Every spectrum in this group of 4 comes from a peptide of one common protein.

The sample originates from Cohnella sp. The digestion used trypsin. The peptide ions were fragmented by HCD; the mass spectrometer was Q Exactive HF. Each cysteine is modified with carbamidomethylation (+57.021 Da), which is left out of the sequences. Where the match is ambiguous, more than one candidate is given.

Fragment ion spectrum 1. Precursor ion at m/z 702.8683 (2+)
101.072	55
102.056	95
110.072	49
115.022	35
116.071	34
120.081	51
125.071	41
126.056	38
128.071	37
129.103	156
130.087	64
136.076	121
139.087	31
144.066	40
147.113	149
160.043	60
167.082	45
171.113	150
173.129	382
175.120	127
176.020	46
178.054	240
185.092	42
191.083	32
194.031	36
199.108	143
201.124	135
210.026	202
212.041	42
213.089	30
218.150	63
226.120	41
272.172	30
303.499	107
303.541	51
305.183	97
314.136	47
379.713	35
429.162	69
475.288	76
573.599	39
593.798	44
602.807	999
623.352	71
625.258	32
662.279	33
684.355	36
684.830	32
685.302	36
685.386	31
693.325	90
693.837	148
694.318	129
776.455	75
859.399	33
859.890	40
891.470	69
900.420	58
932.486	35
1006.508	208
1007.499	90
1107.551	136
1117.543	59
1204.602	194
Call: TVPTDDSTLGISAK
Assignment confidence: very high, 99%
Identified fragments:
  129.10 y(1)-H2O+
  130.09 y(1)-NH3+
  147.11 y(1)+
  171.11 int. LG
  173.13 a(2)+
  199.11 int. PT
  201.12 b(2)+
  218.15 y(2)+
  305.18 y(3)+
  314.14 int. PTD
  429.16 int. PTDD
  475.29 y(5)+
  593.80 y(12)-H2O++
  602.81 y(12)++
  776.46 y(8)+
  891.47 y(9)+
  1006.51 y(10)+
  1107.55 y(11)+
  1204.60 y(12)+

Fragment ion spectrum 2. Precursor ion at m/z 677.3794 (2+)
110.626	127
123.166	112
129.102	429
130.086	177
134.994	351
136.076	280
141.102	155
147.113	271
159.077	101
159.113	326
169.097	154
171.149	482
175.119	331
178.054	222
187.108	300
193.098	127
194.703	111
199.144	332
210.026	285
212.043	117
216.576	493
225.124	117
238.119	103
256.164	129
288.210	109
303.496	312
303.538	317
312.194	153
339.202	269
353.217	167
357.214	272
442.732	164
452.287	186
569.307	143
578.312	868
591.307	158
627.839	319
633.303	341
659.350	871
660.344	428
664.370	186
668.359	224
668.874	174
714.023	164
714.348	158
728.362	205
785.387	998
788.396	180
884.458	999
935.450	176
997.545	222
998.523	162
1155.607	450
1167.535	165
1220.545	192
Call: VVGTIVGHEVTSR
Assignment confidence: very high, 99%
Identified fragments:
  159.08 int. GT
  171.15 a(2)+
  175.12 y(1)+
  199.14 b(2)+
  256.16 b(3)+
  339.20 b(4)-H2O+
  357.21 b(4)+
  442.73 y(8)++
  452.29 b(5)-H2O+
  569.31 y(11)-H2O++
  578.31 y(11)++
  591.31 y(5)+
  627.84 y(12)++
  668.87 precursor-NH3++
  728.36 y(6)+
  785.39 y(7)+
  884.46 y(8)+
  997.55 y(9)+
  1155.61 y(11)+

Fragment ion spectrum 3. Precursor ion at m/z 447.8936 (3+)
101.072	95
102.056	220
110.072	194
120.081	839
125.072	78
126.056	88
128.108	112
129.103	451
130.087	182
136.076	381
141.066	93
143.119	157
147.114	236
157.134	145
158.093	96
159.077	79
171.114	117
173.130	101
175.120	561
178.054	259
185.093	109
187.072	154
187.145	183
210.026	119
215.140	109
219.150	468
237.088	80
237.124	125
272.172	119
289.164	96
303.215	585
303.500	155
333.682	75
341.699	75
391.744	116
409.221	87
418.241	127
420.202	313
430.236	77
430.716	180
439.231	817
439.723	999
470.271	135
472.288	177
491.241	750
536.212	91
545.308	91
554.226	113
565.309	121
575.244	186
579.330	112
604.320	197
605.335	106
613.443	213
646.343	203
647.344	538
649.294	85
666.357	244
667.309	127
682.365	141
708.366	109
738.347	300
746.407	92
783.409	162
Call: EAHESLAIAMNR
Assignment confidence: very high, 99%
Identified fragments:
  102.06 a(1)+
  110.07 Imm-H
  158.09 y(1)-NH3+
  175.12 y(1)+
  289.16 y(2)+
  420.20 y(3)+
  491.24 y(4)+
  536.21 b(5)-H2O+
  554.23 b(5)+
  604.32 y(5)+
  649.29 b(6)-H2O+
  667.31 b(6)+
  738.35 b(7)+

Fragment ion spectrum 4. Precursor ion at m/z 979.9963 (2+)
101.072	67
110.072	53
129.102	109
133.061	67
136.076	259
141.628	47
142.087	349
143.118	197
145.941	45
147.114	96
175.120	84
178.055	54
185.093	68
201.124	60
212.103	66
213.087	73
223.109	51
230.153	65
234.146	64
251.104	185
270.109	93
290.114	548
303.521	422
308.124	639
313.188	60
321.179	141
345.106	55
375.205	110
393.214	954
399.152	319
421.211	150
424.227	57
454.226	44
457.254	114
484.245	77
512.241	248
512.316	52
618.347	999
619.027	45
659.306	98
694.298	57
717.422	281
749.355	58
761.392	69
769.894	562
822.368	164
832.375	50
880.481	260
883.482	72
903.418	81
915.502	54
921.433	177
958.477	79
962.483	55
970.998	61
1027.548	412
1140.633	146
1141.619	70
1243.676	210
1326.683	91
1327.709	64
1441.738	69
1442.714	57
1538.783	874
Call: YSGIPDGEIFYVPSLSSK
Assignment confidence: very high, 99%
Identified fragments:
  129.10 y(1)-H2O+
  136.08 Imm-Y
  147.11 y(1)+
  185.09 int. PS
  201.12 int. SL
  213.09 int. PD
  223.11 a(2)+
  234.15 y(2)+
  251.10 b(2)+
  270.11 int. PDG
  290.11 b(3)-H2O+
  308.12 b(3)+
  321.18 y(3)+
  393.21 a(4)+
  399.15 int. PDGE
  421.21 b(4)+
  424.23 int. IFY
  512.24 int. PDGEI
  618.35 y(6)+
  659.31 int. PDGEIF
  717.42 y(7)+
  769.89 y(14)++
  880.48 y(8)+
  971.00 precursor-H2O++
  1027.55 y(9)+
  1140.63 y(10)+
  1441.74 y(13)+
  1538.78 y(14)+

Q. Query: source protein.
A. Glutamate synthase large subunit (gltB, A0ABT6TBD1, Cohnella hashimotonis).